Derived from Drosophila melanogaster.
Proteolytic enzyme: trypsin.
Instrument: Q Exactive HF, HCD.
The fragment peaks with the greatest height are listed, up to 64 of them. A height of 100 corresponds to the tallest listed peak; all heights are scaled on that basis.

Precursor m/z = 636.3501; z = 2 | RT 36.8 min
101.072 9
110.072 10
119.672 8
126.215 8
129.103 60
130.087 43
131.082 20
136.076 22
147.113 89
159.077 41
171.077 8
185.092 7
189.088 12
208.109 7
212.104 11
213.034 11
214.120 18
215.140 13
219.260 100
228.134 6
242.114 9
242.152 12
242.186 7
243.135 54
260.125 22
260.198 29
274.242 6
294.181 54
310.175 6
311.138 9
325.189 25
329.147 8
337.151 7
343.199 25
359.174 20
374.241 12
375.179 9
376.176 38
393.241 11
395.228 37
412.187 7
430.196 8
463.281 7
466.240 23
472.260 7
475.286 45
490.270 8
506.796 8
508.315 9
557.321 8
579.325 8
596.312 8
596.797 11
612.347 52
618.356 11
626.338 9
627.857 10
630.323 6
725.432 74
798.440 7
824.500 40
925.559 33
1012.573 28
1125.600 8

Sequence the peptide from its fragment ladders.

Taking the precursor at m/z 636.3501 with its charge of 2+, we get a neutral mass of 1270.686 Da.

In the y series, reading runs from the C-terminus and begins at water plus a proton (19.018):
y1 147.113: +128.095 = K
y2 260.198: +113.085 = L/I
y3 374.241: +114.043 = N
y4 475.286: +101.045 = T
y5 612.347: +137.061 = H
y6 725.432: +113.085 = L/I
y7 824.500: +99.068 = V
y9 1012.573: +188.073 = a gap (could be G + M, or S + T, in either order)
From: last y ion; to: whole peptide (MH+); difference: 259.12 = a gap (could be K + M, in either order)

b series, read from the N-terminus, beginning at a proton (1.007):
b2 159.077: +158.070 = a gap (could be A + S, or G + T, in either order)
b3 260.125: +101.048 = T
b ion 1125.600: +865.475 = a stretch of undetermined residues
Beyond the last b ion, up to the whole peptide (MH+, less water): 128.08 = K

Result: {158.070}T{188.073}VLHTNLK, incomplete where a mass is shown. I and L are not distinguished.

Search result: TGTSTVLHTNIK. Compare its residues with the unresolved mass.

Gap 158.070 -> TG (158.069)
Gap 188.073 -> ST (188.080)
Whole peptide: calculated 1270.688 Da, measured 1270.686.

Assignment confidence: very high
What each peak is:
  147.113 y1+
  725.432 y6+
  129.103 y1-H2O+
  612.347 y5+
  475.286 y4+
  130.087 y1-NH3+
  159.077 b2+
  824.500 y7+
  260.198 y2+
  1012.573 y9+
  466.240 internal LHTN
  260.125 b3+
  131.082 a2+
  374.241 y3+
  189.088 internal TS
  110.072 H immonium
  242.114 b3-H2O+
  171.077 internal TS-H2O
  557.321 y10++
  506.796 y9++
  1125.600 b11+
  430.196 b5-H2O+
  329.147 b4-H2O+
  242.186 y2-H2O+
  463.281 y8++
  228.134 internal NI